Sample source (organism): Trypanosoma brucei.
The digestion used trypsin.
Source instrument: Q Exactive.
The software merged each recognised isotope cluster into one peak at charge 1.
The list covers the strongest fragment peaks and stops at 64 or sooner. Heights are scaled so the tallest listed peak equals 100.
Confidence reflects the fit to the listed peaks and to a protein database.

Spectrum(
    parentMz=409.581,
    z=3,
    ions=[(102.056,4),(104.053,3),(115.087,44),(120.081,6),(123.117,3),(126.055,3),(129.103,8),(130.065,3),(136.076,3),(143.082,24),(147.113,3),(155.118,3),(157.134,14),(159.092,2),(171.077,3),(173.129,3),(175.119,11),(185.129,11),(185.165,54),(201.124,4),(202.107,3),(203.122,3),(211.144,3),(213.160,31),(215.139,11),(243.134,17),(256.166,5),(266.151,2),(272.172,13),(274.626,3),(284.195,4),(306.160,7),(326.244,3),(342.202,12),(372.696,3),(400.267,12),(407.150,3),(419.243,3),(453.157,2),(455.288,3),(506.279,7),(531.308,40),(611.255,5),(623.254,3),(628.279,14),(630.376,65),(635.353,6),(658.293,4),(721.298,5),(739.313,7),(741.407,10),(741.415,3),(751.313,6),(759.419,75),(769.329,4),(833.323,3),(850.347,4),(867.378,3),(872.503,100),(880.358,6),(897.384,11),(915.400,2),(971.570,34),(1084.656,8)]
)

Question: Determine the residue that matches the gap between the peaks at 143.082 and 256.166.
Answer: For a gap of 113.084, the match is leucine or isoleucine (L/I), with residue mass 113.084.

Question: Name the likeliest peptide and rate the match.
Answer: AALVLEVMKPR, secure, 99%

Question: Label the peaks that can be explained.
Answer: {"y1": 175.119, "y2": 272.172, "y3": 400.267, "y4": 531.308, "y5": 630.376, "y6": 759.419, "y7": 872.503, "y8": 971.570, "y9": 1084.656, "b2": 143.082, "b3": 256.166, "y6-H2O": 741.407, "a2": 115.087, "int. AL-CO": 157.134, "int. AL": 185.129, "int. LV-CO": 185.165, "int. LV": 213.160, "int. LE-CO": 215.139, "int. LE": 243.134, "int. ALV": 284.195, "int. LVL": 326.244, "int. VLE": 342.202, "int. LVLE": 455.288, "imm E": 102.056, "imm M": 104.053}

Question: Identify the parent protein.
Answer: Uncharacterized protein (Tb08.28A12.300, Q57WK2), residues 178 to 188.